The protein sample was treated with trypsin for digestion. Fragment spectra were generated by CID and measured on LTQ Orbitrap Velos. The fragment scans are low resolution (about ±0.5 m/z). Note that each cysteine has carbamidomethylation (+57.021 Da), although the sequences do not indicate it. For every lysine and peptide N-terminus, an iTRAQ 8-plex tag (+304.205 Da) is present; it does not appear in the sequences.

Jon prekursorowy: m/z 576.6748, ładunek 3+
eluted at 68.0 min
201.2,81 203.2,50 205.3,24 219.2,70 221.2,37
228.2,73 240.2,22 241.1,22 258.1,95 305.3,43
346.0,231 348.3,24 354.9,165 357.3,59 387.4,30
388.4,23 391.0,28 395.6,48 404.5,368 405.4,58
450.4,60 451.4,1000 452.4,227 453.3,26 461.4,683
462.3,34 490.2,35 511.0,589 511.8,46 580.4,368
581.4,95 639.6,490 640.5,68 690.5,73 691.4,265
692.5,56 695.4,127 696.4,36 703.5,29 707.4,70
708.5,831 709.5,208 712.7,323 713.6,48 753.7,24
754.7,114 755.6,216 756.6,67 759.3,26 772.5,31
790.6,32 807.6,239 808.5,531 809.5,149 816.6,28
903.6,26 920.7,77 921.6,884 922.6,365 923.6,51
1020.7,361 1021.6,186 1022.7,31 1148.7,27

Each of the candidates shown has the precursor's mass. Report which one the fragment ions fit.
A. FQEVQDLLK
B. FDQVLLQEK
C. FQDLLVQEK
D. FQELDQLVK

Answer: C, FQDLLVQEK. Series b and y, matched ions: 7 for A, 9 for B, 12 for C and 6 for D.

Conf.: 0.99
Peak labels: 354.9 = y(3)++, 404.5 = y(4)++, 451.4 = y(1), 511.0 = b(6)++, 580.4 = y(2) or b(2), 639.6 = b(8)++, 690.5 = y(3)-H2O, 691.4 = y(3)-NH3, 692.5 = y(3)-NH3 M+1, 695.4 = b(3), 696.4 = b(3) M+1, 708.5 = y(3), 709.5 = y(3) M+1, 807.6 = y(4), 808.5 = b(4), 809.5 = b(4) M+1, 920.7 = y(5), 921.6 = b(5), 922.6 = b(5) M+1, 1020.7 = b(6), 1021.6 = b(6) M+1